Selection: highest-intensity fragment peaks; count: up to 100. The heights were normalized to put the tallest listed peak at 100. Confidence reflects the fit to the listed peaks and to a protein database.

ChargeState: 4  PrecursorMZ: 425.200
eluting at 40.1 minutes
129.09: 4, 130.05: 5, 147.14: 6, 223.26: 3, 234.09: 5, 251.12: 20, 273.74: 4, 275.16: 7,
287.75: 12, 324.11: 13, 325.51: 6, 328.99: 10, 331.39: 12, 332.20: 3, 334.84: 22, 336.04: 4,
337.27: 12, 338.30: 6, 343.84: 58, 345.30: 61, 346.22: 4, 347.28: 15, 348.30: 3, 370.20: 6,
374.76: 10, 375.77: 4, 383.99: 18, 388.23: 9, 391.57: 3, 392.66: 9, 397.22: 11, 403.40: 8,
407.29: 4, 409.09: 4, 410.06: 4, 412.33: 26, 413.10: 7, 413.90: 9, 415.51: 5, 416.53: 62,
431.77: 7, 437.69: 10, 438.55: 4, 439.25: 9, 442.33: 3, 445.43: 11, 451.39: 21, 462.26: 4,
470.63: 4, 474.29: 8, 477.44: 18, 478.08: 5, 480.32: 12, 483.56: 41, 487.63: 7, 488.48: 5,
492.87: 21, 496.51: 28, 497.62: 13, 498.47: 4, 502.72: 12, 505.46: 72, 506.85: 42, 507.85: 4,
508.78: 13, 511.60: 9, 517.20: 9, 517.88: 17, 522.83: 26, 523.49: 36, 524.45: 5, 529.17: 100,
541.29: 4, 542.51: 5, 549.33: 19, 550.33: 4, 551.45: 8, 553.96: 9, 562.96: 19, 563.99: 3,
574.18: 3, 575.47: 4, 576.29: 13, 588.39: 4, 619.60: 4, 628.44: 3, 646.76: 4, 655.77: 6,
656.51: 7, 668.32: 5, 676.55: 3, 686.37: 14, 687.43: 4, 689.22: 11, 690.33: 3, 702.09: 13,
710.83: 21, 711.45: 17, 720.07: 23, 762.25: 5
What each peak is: y1 = 147.14 | y3 = 347.28 | y4 = 462.26 | y5 = 549.33 | y6 = 686.37 | y6(2+) = 343.84 | y7(2+) = 412.33 | y8(2+) = 505.46 | y9(2+) = 562.96 | y12(3+) = 483.56 | y13(3+) = 529.17 | b2 = 251.12 | b3 = 388.23 | b5 = 574.18 | b5(2+) = 287.75 | b6 = 689.22 | b6(2+) = 345.30 | b8(2+) = 506.85 | b12(2+) = 720.07 | y5 13C = 550.33 | y6 13C = 687.43 | b6 13C = 690.33
Match: IHHGEDWHHSDSIK 99%
Matched intensity: 43% | Cleavages seen: 12 of 13 | Protein match: Bet v I/Major latex protein domain-containing protein (KIW84_044611, A0A9D5AW54) | Organism: Pisum sativum | Measured neutral mass: 1696.771 Da | Order taken from the database: G4-E5

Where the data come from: The sample derives from Lathyrus oleraceus. Enzyme: trypsin. The peptide ions were fragmented by CID; the mass spectrometer was LTQ Orbitrap. Expect fragment mass errors of up to 0.5 m/z.